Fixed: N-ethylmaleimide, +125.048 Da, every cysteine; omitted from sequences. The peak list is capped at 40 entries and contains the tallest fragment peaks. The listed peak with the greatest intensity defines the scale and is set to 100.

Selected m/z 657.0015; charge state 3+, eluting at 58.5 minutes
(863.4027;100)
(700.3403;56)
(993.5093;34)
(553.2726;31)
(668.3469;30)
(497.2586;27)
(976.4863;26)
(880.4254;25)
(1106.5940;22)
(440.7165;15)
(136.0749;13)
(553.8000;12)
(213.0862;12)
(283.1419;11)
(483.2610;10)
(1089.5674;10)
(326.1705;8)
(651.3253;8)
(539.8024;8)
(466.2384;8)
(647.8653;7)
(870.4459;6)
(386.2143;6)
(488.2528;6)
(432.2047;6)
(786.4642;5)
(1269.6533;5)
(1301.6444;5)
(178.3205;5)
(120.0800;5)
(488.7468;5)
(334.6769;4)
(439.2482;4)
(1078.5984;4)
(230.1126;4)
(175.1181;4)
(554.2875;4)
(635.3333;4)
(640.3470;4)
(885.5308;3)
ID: TQRPGQPDLIYFSYQR
Reliability: high
Mods: none; Calculated mass: 1967.9854 Da; Error: -1.4 ppm; Intensity explained: 93%; Bond coverage: 11 of 15; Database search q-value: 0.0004
Peak annotations:
863.4027 y6
700.3403 y5
993.5093 b9
553.2726 y4
668.3469 b6
497.2586 b9++
976.4863 y7
880.4254 b8
1106.5940 b10
440.7165 b8++
136.0749 Y immonium
553.8000 b10++
213.0862 b2-NH3
283.1419 PGQ internal
483.2610 b4
1089.5674 y8
326.1705 PDL internal
651.3253 y10++
466.2384 y3
870.4459 y14++
386.2143 b3
488.2528 b9-H2O++
432.2047 y6++
1269.6533 b11
1301.6444 y10
120.0800 F immonium
488.7468 y7++
334.6769 b6++
1078.5984 a10
230.1126 b2
175.1181 y1
635.3333 b11++
640.3470 a6

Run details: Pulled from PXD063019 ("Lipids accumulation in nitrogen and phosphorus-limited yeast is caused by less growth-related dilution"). The study covers Yarrowia lipolytica and Rhodotorula toruloides. Recorded for this sample: strain: IFO0880; material: cells; method: label-free data-dependent acquisition, Orbitrap Fusion Lumos. The digest was prepared with trypsin. The method of fragmentation was HCD.